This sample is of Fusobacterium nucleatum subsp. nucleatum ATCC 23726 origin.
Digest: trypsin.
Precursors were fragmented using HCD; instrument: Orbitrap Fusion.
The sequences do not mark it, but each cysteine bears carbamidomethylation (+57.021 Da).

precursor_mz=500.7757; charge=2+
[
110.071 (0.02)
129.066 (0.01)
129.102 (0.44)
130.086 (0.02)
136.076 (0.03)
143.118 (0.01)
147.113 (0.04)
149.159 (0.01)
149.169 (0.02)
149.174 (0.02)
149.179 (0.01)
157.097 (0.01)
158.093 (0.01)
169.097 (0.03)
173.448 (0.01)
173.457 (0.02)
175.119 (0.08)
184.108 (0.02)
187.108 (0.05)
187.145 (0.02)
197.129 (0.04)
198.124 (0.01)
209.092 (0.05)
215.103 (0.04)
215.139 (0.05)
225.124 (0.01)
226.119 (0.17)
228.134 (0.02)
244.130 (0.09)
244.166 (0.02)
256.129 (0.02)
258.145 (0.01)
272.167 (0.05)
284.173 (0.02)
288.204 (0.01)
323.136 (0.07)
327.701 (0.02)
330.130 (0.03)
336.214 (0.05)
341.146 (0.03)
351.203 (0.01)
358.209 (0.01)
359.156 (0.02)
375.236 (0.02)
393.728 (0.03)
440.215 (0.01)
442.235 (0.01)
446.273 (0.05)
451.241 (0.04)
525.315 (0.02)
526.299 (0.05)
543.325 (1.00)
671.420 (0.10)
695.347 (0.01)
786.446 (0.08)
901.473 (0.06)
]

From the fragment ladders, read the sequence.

The precursor has m/z 500.7757 and charge 2+, which gives a neutral mass of 999.537 Da.

The y series is read from the C-terminus and starts from water plus a proton (19.018):
y1 175.119: +156.101 = R
y2 288.204: +113.085 = L/I
y3 375.236: +87.032 = S
y4 446.273: +71.037 = A
y5 543.325: +97.052 = P
y6 671.420: +128.095 = K
y7 786.446: +115.026 = D
y8 901.473: +115.027 = D
Difference between MH+ and the last y ion: 99.07 = V

b ladder, starting at 1.007 for a proton, read from the N-terminus:
b2 215.103: +214.096 = a gap (could be D + V, in either order)
b3 330.130: +115.027 = D

This spectrum was matched to VDDKPASIR, which has a computed mass of 999.535 Da. The masses do not tell L from I, so that choice is not read from the ladders.

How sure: firm
Assigned peaks:
y5: 543.325
y6: 671.420
int DK: 244.130
y7: 786.446
y1: 175.119
y8: 901.473
y4: 446.273
y5-NH3: 526.299
y5^2+: 272.167
a2: 187.108
y6^2+: 336.214
y8^2+: 451.241
b2: 215.103
y7^2+: 393.728
int PA: 169.097
b3: 330.130
int PAS: 256.129
y3: 375.236
int DDK: 359.156
y5-H2O: 525.315
y6-NH3^2+: 327.701
y2: 288.204
b4-H2O: 440.215
y1-NH3: 158.093
y3-NH3: 358.209
y8-H2O^2+: 442.235